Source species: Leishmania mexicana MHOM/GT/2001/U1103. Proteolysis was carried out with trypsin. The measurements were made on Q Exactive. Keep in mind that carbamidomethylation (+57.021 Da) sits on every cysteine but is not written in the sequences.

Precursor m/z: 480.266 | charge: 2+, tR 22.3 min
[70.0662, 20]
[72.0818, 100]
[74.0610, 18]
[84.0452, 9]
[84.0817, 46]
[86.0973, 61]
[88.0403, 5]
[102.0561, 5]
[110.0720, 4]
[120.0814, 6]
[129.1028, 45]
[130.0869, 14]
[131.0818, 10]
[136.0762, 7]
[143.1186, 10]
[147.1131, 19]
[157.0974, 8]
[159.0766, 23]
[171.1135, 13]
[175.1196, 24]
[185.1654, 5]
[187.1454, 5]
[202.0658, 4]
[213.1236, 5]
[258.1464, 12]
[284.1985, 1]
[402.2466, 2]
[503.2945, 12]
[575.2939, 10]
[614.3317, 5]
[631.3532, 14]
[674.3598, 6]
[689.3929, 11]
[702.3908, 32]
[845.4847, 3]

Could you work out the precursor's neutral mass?
It comes to 958.517 Da, via (m/z − 1.00728) × 2.

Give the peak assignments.
| m/z | ion |
|---|---|
| 175.1196 | y1 +R |
| 402.2466 | y3 +LN |
| 503.2945 | y4 +T |
| 631.3532 | y5 +Q |
| 702.3908 | y6 +A |
| 159.0766 | b2 +TG |
| 258.1464 | b3 +V |
| 614.3317 | y5-NH3 |
| 74.0610 | a1 |
| 131.0818 | a2 |
| 129.1028 | int GV-CO |
| 143.1186 | int VA-CO |
| 157.0974 | int GV |
| 171.1135 | int VA |
| 72.0818 | immonium V |
| 84.0452 | immonium Q-NH3 |
| 86.0973 | immonium L/I |

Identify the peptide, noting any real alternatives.
TGVAQTLNR (0.99)

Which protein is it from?
DNA-directed RNA polymerase subunit beta (LMXM_30_0160, E9B1G4), residues 476 to 484.

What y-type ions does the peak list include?
y1, y3, y4, y5 and y6.

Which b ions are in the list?
b2 and b3.

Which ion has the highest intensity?
m/z 72.0818 is assigned as immonium V, that is, the immonium ion of valine.